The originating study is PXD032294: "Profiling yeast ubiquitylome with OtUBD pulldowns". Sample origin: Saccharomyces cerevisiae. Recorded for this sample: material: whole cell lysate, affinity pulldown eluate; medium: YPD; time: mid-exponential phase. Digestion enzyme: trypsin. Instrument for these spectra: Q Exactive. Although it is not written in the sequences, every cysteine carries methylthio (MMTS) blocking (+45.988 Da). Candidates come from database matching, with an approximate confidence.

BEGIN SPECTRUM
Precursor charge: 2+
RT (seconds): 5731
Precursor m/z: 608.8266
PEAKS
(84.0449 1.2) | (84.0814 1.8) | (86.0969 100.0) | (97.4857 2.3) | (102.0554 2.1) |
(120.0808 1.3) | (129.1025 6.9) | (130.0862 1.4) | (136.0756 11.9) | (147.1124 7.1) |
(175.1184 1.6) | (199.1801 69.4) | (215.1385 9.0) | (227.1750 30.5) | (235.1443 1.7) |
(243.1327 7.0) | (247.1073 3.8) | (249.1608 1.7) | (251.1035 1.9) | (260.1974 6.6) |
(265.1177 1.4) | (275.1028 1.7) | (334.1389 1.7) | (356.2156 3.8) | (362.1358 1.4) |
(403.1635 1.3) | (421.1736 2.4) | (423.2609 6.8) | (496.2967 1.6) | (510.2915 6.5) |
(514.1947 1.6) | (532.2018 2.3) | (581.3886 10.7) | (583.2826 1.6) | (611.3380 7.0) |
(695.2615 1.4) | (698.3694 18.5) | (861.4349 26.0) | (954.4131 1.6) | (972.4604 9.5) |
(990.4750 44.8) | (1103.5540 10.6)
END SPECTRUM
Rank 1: ILEYSTSYLK
Probability: 0.99
PTMs: none; Theoretical neutral mass: 1215.6387 Da; Precursor error: -0.0 ppm; Explained intensity: 90%; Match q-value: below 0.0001; Protein's organism: Saccharomyces cerevisiae; Residues the ladder does not order: none
Annotation:
y1 +K 147.1124
y2 +L 260.1974
y3 +Y 423.2609
y4 +S 510.2915
y5 +T 611.3380
y6 +S 698.3694
y7 +Y 861.4349
y8 +E 990.4750
y9 +L 1103.5540
b2 +IL 227.1750
b3 +E 356.2156
y1-H2O 129.1025
y1-NH3 130.0862
y8-H2O 972.4604
a2 199.1801
int(LE-CO) 215.1385
int(LE) 243.1327
int(YS) 251.1035
E-H2O immonium 84.0449
K-NH3 immonium 84.0814
L/I immonium 86.0969
E immonium 102.0554
Y immonium 136.0756